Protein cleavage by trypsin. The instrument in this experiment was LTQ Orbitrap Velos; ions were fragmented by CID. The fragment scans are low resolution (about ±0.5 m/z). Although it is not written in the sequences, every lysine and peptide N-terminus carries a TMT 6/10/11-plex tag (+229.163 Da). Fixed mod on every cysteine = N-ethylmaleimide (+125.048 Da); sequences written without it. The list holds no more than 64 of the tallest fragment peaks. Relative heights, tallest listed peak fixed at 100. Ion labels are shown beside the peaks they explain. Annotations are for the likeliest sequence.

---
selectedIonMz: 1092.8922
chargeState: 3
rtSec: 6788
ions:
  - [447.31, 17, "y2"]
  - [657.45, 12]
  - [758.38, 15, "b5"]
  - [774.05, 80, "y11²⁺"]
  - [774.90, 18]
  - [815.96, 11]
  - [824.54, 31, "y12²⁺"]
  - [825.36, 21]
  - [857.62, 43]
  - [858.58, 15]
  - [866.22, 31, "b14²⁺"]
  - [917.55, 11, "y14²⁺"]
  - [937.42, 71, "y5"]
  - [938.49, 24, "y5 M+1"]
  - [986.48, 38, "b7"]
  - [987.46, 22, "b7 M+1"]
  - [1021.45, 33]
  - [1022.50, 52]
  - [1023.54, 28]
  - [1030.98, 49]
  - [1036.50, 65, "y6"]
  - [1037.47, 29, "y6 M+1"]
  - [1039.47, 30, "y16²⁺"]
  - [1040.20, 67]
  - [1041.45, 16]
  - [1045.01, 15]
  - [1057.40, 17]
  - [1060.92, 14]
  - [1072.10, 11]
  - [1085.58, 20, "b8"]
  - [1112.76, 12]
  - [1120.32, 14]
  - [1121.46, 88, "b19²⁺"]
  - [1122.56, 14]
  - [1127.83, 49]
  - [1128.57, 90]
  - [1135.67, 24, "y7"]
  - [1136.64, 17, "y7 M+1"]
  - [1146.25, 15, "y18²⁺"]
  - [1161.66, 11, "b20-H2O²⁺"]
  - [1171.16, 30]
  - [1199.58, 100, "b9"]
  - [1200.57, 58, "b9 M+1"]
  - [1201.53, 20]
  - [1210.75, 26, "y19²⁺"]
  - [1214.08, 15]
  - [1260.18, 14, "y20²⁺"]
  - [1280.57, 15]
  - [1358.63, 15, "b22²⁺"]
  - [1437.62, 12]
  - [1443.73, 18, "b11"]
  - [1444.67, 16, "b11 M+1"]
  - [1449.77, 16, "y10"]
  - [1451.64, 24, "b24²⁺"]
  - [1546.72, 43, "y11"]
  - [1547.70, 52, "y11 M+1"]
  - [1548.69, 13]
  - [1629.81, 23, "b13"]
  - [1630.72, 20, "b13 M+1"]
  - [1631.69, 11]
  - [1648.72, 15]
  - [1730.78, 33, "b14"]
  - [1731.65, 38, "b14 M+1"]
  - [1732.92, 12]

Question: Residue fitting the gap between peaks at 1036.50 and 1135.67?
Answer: Taking the difference yields 99.17, in agreement with valine (V), residue mass 99.07.

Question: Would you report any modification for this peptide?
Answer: No reportable modification.

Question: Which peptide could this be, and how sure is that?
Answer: IDATQVEVNPFGETPEGQVVCFDAK (secure)

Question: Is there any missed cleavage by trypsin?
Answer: No.

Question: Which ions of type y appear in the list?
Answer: y2, y5, y6, y7, y10, y11, y12, y14, y16, y18, y19 and y20.

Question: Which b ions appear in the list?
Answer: b5, b7, b8, b9, b11, b13, b14, b19, b22 and b24.